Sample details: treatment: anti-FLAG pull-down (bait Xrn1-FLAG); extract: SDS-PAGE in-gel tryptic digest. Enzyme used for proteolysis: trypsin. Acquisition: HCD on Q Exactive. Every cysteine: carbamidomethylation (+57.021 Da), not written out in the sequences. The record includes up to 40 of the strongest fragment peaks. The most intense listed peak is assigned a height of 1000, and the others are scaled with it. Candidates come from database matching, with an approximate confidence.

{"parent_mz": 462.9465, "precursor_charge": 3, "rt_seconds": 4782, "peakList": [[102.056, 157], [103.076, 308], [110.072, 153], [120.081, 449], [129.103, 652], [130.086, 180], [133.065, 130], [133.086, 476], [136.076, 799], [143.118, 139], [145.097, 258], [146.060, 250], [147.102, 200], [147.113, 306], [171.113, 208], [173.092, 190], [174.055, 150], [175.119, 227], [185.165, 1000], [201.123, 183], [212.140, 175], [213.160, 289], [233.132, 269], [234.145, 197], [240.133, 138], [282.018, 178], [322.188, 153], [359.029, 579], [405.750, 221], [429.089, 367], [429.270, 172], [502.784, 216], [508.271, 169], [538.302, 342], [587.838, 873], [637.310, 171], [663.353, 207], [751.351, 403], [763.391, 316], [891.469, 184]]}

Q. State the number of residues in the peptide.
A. Length: 13 residues.

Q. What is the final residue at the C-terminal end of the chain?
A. Lysine [K].

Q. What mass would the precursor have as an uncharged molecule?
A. The neutral mass is 1385.818 Da, from (m/z − 1.00728) × 3.

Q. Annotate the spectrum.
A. 129.103 y1-H2O | 130.086 y1-NH3 | 147.113 y1 | 185.165 a2 | 213.160 b2 | 234.145 y2 | 502.784 y9(2+) | 538.302 y10(2+) | 587.838 y11(2+) | 763.391 y7 | 891.469 y8

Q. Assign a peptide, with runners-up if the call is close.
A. VIVALKDDVSLSK
Assignment confidence: 99%

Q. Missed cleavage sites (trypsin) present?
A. Yes, 1; the enzyme did not cut after K6.